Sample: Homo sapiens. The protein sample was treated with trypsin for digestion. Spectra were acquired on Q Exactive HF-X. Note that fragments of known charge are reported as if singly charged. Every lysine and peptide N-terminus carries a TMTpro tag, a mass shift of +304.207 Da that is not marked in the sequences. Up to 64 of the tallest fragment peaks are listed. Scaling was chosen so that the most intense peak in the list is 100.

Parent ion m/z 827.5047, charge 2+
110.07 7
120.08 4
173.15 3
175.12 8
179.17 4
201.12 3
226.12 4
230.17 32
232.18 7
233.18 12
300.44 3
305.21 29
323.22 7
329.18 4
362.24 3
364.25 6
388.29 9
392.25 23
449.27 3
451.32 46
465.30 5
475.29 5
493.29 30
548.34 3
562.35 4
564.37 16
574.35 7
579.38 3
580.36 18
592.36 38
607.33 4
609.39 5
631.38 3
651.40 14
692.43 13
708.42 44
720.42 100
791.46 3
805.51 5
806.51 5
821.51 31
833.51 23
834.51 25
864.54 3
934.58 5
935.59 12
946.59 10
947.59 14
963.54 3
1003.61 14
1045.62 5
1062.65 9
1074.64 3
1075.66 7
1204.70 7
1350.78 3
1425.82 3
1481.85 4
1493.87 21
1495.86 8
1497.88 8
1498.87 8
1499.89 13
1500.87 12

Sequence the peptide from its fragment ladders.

Taking the precursor at m/z 827.5047 with its charge of 2+, we get a neutral mass of 1652.995 Da.

y ions read from the C-terminal end; the starting point is water plus a proton (19.018):
y1 451.32: +432.30 = K(+304.21)
y2 580.36: +129.04 = E
y3 651.40: +71.04 = A
y4 708.42: +57.02 = G
y5 821.51: +113.09 = L/I
y6 934.58: +113.07 = L/I
y7 1062.65: +128.07 = Q
Last y ion to MH+: 591.35 = a gap that fits M + R, or T + W, after taking off the terminal +304.21 (order open)

b ladder as read from the N-terminus, with a proton (1.007) as the base:
b1 392.25: +391.24 = S with the terminal +304.21
b2 493.29: +101.04 = T
b3 592.36: +99.07 = V
b4 720.42: +128.06 = Q
b5 833.51: +113.09 = L/I
b6 946.59: +113.08 = L/I
b7 1003.61: +57.02 = G
b8 1074.64: +71.03 = A
From: last b ion; to: whole peptide (MH+ - H2O); difference: 561.35 = a gap that fits E + K(+304.21) (order open)

The match is the peptide STVQILGAEK. Its calculated mass is 1652.996 Da. Caveat: nothing in these steps tells L from I.

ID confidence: confident, 99%
Fragment assignments:
201.12: internal TV
305.21: intact tag
329.18: internal TVQ
364.25: a1
392.25: b1
451.32: y1
465.30: a2
475.29: b2-H2O
493.29: b2
562.35: y2-H2O
564.37: a3
574.35: b3-H2O
580.36: y2
592.36: b3
651.40: y3
692.43: a4
708.42: y4
720.42: b4
821.51: y5
833.51: b5
934.58: y6
946.59: b6
1003.61: b7
1045.62: y7-NH3
1062.65: y7
1074.64: b8